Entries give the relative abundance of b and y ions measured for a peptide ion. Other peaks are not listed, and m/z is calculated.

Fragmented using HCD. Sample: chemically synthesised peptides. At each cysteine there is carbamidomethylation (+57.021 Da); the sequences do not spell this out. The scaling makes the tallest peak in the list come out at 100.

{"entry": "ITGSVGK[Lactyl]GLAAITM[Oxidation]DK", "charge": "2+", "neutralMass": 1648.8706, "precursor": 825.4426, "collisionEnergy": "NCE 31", "peaks": {"147.113": [59, "y1"], "215.139": [58, "b2"], "262.140": [34, "y2"], "272.160": [29, "b3"], "359.193": [24, "b4"], "409.175": [26, "y3"], "468.247": [3, "y9++"], "478.774": [1, "b10++"], "510.223": [84, "y4"], "596.816": [17, "y11++"], "623.307": [36, "y5"], "646.350": [12, "y12++"], "694.344": [46, "y6"], "715.398": [11, "b7"], "718.377": [2, "y14++"], "752.390": [3, "b15++"], "765.381": [59, "y7"], "768.901": [5, "y15++"], "772.420": [6, "b8"], "878.465": [23, "y8"], "935.487": [100, "y9"], "956.541": [1, "b10"], "1135.603": [19, "y10"], "1192.624": [89, "y11"], "1291.693": [17, "y12"], "1378.725": [1, "y13"], "1435.746": [5, "y14"], "1536.794": [2, "y15"]}}

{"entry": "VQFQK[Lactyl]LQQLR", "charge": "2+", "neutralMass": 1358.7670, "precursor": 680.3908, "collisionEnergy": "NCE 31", "peaks": {"175.119": [29, "y1"], "228.134": [84, "b2"], "288.203": [12, "y2"], "375.203": [11, "b3"], "416.262": [20, "y3"], "472.764": [1, "b7++"], "493.293": [1, "y7++"], "503.261": [2, "b4"], "544.320": [35, "y4"], "566.827": [3, "y8++"], "630.857": [2, "y9++"], "657.404": [43, "y5"], "703.377": [2, "b5"], "816.461": [1, "b6"], "857.520": [45, "y6"], "944.520": [1, "b7"], "985.579": [36, "y7"], "1132.647": [100, "y8"], "1260.706": [2, "y9"]}}

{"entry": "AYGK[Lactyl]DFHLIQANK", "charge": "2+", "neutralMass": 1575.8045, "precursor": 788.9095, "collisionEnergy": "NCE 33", "peaks": {"147.113": [75, "y1"], "235.108": [58, "b2"], "261.156": [100, "y2"], "292.129": [13, "b3"], "332.193": [79, "y3"], "460.251": [51, "y4"], "492.245": [9, "b4"], "573.336": [40, "y5"], "607.272": [16, "b5"], "643.349": [9, "y10++"], "671.859": [40, "y11++"], "686.420": [55, "y6"], "753.391": [33, "y12++"], "823.478": [64, "y7"], "891.400": [88, "b7"], "970.547": [20, "y8"], "1004.484": [82, "b8"], "1085.574": [45, "y9"], "1117.568": [61, "b9"], "1245.626": [52, "b10"], "1316.663": [12, "b11"], "1342.711": [40, "y11"], "1430.706": [14, "b12"]}}

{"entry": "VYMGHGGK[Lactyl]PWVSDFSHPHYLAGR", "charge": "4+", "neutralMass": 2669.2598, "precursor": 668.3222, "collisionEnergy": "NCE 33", "peaks": {"175.119": [12, "y1"], "232.140": [4, "y2"], "263.139": [10, "b2"], "303.178": [7, "y3"], "358.696": [2, "y6++"], "407.222": [8, "y7++"], "416.262": [7, "y4"], "451.713": [5, "b8++"], "475.751": [4, "y8++"], "500.239": [6, "b9++"], "519.267": [4, "y9++"], "579.325": [10, "y5"], "588.260": [4, "b5"], "590.290": [3, "y15+++"], "592.802": [15, "y10++"], "642.813": [2, "b11++"], "650.315": [8, "y11++"], "693.831": [47, "y12++"], "702.303": [4, "b7"], "716.384": [7, "y6"], "740.696": [2, "y19+++"], "743.365": [32, "y13++"], "813.437": [100, "y7"], "836.405": [11, "y14++"], "857.738": [5, "y22+++"], "884.931": [16, "y15++"], "902.419": [43, "b8"], "950.495": [18, "y8"], "1037.528": [7, "y9"], "1042.011": [3, "y18++"], "1184.596": [4, "y10"], "1185.551": [11, "b10"], "1299.623": [2, "y11"], "1386.655": [6, "y12"], "1485.723": [2, "y13"]}}

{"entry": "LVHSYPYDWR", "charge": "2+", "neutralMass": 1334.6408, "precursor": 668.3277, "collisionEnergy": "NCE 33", "peaks": {"175.119": [12, "y1"], "213.160": [4, "b2"], "350.219": [25, "b3"], "361.198": [100, "y2"], "437.251": [8, "b4"], "476.225": [1, "y3"], "562.251": [25, "y8++"], "600.314": [4, "b5"], "611.786": [1, "y9++"], "736.341": [41, "y5"], "899.405": [30, "y6"], "975.457": [4, "b8"], "986.437": [56, "y7"], "1123.496": [15, "y8"]}}

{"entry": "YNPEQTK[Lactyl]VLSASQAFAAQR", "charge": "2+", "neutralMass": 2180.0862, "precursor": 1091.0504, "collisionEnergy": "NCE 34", "peaks": {"175.119": [25, "y1"], "278.114": [25, "b2"], "303.178": [8, "y2"], "374.215": [11, "y3"], "375.166": [3, "b3"], "445.252": [16, "y4"], "504.209": [5, "b4"], "592.320": [17, "y5"], "663.357": [11, "y6"], "791.416": [11, "y7"], "878.448": [33, "y8"], "933.431": [5, "b7"], "949.485": [33, "y9"], "1032.500": [5, "b8"], "1036.517": [80, "y10"], "1149.601": [100, "y11"], "1248.670": [68, "y12"], "1448.786": [36, "y13"], "1549.833": [29, "y14"], "1677.892": [11, "y15"], "1903.987": [4, "y17"]}}

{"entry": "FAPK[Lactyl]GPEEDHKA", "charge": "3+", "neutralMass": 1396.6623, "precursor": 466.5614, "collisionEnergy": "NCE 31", "peaks": {"178.108": [6, "y3++"], "218.150": [45, "y2"], "219.113": [86, "b2"], "287.155": [5, "b5++"], "355.209": [95, "y3"], "400.203": [1, "b7++"], "413.190": [11, "y7++"], "441.701": [2, "y8++"], "470.236": [14, "y4"], "516.282": [2, "b4"], "522.238": [2, "b9++"], "541.759": [7, "y9++"], "573.303": [13, "b5"], "590.286": [100, "y10++"], "599.278": [9, "y5"], "625.804": [13, "y11++"], "728.321": [6, "y6"], "825.374": [19, "y7"], "882.395": [39, "y8"], "1082.511": [8, "y9"]}}

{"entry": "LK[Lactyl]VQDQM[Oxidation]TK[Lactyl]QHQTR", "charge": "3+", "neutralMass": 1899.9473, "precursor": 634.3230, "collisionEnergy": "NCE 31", "peaks": {"175.119": [22, "y1"], "271.146": [5, "y4++"], "276.167": [22, "y2"], "314.207": [100, "b2"], "392.714": [2, "b6++"], "404.225": [14, "y3"], "413.276": [18, "b3"], "435.233": [14, "y6++"], "466.231": [6, "b7++"], "485.757": [15, "y7++"], "541.284": [19, "y4"], "541.334": [1, "b4"], "559.275": [9, "y8++"], "623.304": [20, "y9++"], "656.361": [1, "b5"], "669.343": [12, "y5"], "680.817": [22, "y10++"], "744.847": [25, "y11++"], "749.372": [2, "b11++"], "784.420": [2, "b6"], "794.381": [82, "y12++"], "869.459": [15, "y6"], "894.439": [10, "y13++"], "931.455": [2, "b7"], "970.506": [5, "y7"], "1117.542": [6, "y8"], "1245.600": [2, "y9"], "1360.627": [6, "y10"]}}

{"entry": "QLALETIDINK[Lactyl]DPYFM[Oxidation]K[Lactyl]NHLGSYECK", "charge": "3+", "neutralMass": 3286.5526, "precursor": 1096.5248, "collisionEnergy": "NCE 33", "peaks": {"147.113": [40, "y1"], "242.150": [100, "b2"], "313.187": [65, "b3"], "555.314": [12, "b5"], "1146.009": [19, "y17++"], "1202.551": [69, "y18++"]}}

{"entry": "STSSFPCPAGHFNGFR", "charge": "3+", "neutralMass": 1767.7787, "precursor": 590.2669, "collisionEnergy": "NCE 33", "peaks": {"175.119": [6, "y1"], "189.087": [18, "b2"], "276.119": [1, "b3"], "322.187": [1, "y2"], "363.151": [1, "b4"], "379.209": [2, "y3"], "389.193": [4, "y6++"], "417.704": [4, "y7++"], "453.222": [4, "y8++"], "493.252": [6, "y4"], "501.749": [38, "y9++"], "510.219": [1, "b5"], "581.764": [16, "y10++"], "630.291": [30, "y11++"], "640.320": [12, "y5"], "703.825": [6, "y12++"], "777.379": [7, "y6"], "790.857": [2, "y14++"], "834.401": [17, "y7"], "905.438": [8, "y8"], "1002.490": [100, "y9"], "1162.521": [10, "y10"], "1259.574": [15, "y11"], "1406.642": [1, "y12"]}}

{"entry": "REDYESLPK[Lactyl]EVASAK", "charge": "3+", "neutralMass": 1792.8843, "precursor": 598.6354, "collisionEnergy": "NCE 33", "peaks": {"147.113": [21, "y1"], "218.150": [5, "y2"], "286.151": [1, "b2"], "305.182": [7, "y3"], "347.146": [2, "b5++"], "376.219": [11, "y4"], "401.178": [18, "b3"], "451.253": [82, "y8++"], "475.287": [11, "y5"], "507.795": [3, "y9++"], "564.241": [18, "b4"], "604.330": [19, "y6"], "693.284": [27, "b5"], "780.316": [86, "b6"], "804.446": [16, "y7"], "893.400": [31, "b7"], "901.499": [100, "y8"], "1101.615": [2, "y10"], "1319.611": [2, "b10"]}}